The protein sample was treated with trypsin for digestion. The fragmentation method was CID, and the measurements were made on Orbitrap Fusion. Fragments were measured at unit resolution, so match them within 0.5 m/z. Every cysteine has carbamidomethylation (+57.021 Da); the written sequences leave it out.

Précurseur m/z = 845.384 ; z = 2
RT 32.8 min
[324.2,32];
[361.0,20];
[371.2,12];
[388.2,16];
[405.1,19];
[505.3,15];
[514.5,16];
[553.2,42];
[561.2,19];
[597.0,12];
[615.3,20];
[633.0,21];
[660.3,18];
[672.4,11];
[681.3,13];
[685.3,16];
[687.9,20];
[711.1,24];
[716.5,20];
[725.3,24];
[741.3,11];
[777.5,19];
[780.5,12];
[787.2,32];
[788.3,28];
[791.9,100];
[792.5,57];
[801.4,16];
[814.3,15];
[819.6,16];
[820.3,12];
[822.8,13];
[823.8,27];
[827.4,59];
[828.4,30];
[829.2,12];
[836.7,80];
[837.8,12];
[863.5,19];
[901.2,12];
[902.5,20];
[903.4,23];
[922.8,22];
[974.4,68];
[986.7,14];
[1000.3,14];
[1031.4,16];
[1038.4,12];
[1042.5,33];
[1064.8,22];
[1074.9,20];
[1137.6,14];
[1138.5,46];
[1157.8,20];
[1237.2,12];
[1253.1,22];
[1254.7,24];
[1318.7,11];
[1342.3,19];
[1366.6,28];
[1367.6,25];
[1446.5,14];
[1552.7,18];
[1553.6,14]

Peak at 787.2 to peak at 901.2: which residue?
The interval measures 114.0 and matches asparagine (N), residue mass 114.0.

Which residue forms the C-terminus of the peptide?
The residue is arginine (R).

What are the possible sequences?
HWNDYANESGQNVR (99%)

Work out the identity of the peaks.
p-H2O²⁺ 836.7; y9 974.4; b4 553.2; b6 787.2; b2 324.2; y12 1366.6; y12 M+1 1367.6; y8 903.4; y6 660.3; y13 1552.7; y3 388.2; y10 1137.6; y13 M+1 1553.6; b7 901.2

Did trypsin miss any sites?
Count: 0.